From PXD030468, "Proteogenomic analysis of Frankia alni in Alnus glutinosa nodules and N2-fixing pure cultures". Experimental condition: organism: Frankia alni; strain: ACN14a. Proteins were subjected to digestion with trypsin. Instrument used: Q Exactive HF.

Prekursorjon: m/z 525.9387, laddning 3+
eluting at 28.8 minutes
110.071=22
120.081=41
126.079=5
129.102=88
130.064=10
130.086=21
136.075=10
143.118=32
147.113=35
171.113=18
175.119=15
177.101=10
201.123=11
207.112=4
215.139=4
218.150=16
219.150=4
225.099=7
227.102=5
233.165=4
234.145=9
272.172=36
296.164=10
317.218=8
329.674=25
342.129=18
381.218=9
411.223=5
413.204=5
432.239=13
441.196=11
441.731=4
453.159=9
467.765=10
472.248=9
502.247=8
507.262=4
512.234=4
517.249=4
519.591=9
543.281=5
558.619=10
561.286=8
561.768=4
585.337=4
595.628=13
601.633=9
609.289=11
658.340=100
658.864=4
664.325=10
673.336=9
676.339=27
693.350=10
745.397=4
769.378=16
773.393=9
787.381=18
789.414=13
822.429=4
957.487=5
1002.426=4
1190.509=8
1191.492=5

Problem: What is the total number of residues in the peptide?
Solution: 15 amino acid residues.

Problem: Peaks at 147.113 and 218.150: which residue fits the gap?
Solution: The distance between the peaks is 71.037, which fits the residue mass of alanine (A), 71.037.

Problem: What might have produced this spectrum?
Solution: GFKNTAGIEPEDVAK
Chance of being right: 99%
Next best: none close

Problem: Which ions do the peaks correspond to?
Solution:
147.11 → y1 +K
218.15 → y2 +A
317.22 → y3 +V
432.24 → y4 +D
561.29 → y5 +E
658.34 → y6 +P
329.67 → y6++
787.38 → y7 +E
957.49 → y9 +GI
676.34 → b7
129.10 → y1-H2O
130.09 → y1-NH3
201.12 → y2-NH3
543.28 → y5-H2O
769.38 → y7-H2O
441.73 → y8-H2O++
177.10 → a2
143.12 → int(GI-CO)
171.11 → int(GI)
227.10 → int(EP)
342.13 → int(PED)
441.20 → int(PEDV)
512.23 → int(PEDVA)
120.08 → imm. F

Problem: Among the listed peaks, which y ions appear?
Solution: y1, y2, y3, y4, y5, y6, y7 and y9.

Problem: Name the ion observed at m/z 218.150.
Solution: m/z 218.150 = y2; the last 2 residues (AK), charge 1+.

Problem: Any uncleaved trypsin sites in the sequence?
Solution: 1, namely after K3.